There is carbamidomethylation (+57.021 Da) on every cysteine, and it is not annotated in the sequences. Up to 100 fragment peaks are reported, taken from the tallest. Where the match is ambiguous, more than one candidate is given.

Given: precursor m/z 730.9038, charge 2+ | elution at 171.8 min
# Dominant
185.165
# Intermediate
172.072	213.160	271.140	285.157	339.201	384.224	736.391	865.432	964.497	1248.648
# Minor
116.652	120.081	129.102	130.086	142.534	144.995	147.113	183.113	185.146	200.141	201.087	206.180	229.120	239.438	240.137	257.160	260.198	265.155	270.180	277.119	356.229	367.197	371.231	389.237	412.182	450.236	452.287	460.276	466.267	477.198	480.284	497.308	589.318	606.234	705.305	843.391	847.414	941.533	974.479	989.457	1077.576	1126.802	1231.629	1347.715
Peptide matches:
- IVGNLVEFEAELK [99%]
PTMs: none | Chemical formula: C67H109N15O21 | Monoisotopic mass: 1459.7922 Da | Bonds covered: 12 of 12 | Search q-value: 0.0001 | Protein: Putative thioredoxin (B5G118) | Protein positions: 4-16 | Species: Taeniopygia guttata | Measured neutral mass: 1459.793 Da | Order not shown by the fragments: none
Annotated peaks:
120.081: imm. F
129.102: y1-H2O
130.086: y1-NH3
147.113: y1
172.072: GN internal
185.165: a2
201.087: EA internal
213.160: b2
229.120: VE internal
260.198: y2
270.180: b3
271.140: VGN internal
277.119: EF internal
285.157: GNL internal
356.229: a4
367.197: b4-NH3
371.231: y3-H2O
384.224: b4
389.237: y3
460.276: y4
477.198: EFEA internal
480.284: b5-NH3
497.308: b5
589.318: y5
736.391: y6
847.414: y7-H2O
865.432: y7
964.497: y8
1077.576: y9
1231.629: y11-NH3
1248.648: y11
1347.715: y12

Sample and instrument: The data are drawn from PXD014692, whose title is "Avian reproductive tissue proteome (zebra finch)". The biological source of the sample is Taeniopygia guttata. The sample: run type: fraction series; extract: RIPA buffer protein extract, SDS-PAGE in-gel tryptic digest. For digestion, trypsin was used. Instrument and fragmentation method: Q Exactive, HCD.